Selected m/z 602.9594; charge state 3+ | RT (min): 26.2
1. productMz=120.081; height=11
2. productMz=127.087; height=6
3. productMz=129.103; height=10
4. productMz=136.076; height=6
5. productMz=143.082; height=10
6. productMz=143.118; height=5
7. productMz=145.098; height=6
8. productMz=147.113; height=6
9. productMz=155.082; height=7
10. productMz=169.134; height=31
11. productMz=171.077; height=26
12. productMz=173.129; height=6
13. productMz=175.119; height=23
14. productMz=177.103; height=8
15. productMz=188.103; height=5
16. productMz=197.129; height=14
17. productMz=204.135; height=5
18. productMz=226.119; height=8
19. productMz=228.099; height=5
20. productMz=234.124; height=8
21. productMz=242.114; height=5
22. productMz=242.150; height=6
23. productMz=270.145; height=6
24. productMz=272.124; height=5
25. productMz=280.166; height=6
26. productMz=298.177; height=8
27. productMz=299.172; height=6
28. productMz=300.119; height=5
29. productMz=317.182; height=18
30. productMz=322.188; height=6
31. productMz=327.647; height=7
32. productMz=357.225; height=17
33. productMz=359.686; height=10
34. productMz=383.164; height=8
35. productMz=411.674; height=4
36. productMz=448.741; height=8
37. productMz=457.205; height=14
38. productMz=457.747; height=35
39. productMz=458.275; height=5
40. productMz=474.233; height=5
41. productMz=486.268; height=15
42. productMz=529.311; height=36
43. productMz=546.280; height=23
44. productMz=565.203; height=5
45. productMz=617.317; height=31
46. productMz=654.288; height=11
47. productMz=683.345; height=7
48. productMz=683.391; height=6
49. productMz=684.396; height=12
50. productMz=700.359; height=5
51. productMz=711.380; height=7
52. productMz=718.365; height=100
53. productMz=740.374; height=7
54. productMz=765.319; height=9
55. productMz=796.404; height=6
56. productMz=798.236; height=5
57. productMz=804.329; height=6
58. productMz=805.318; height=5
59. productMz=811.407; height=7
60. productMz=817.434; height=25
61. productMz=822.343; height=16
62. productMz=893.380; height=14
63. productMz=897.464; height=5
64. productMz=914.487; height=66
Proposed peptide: SLREC[Trioxidation]QGAPVTASHFR
Confidence: 85%
Precursor mass error: +4.7 ppm
Precursor neutral mass: 1805.856 Da
Order not fixed by the main ion series: S1-R3, C5-Q6, S13-H14
Peaks accounted for: 120.081 [imm(F)] | 169.134 [int. PV-CO] | 173.129 [a2] | 175.119 [y1] | 197.129 [int. PV] | 226.119 [int. GAP] | 280.166 [int. PVT-H2O] | 298.177 [int. PVT] | 322.188 [y2] | 357.225 [b3] | 359.686 [y6(2+)] | 383.164 [b6(2+)] | 411.674 [b7(2+)] | 448.741 [y8-H2O(2+)] | 457.747 [y8(2+)] | 458.275 [a4] | 486.268 [b4] | 546.280 [y4] | 565.203 [int. REC[Trioxidation]Q] | 617.317 [y5] | 700.359 [y6-H2O] | 718.365 [y6] | 765.319 [b6] | 804.329 [b7-H2O] | 805.318 [b7-NH3] | 817.434 [y7] | 822.343 [b7] | 893.380 [b8] | 897.464 [y8-NH3] | 914.487 [y8]

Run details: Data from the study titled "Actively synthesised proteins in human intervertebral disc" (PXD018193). Sample from Homo sapiens. The sample: material: nucleus pulposus; treatment: ex vivo explant culture with heavy arginine and lysine in hypoxia (1% oxygen); time: 7 days; medium: arginine- and lysine-free alpha-MEM with 10% dialysed FBS, Arg6 and Lys4. Protease used: trypsin. The fragmentation method was HCD, and the measurements were made on Orbitrap Fusion Lumos.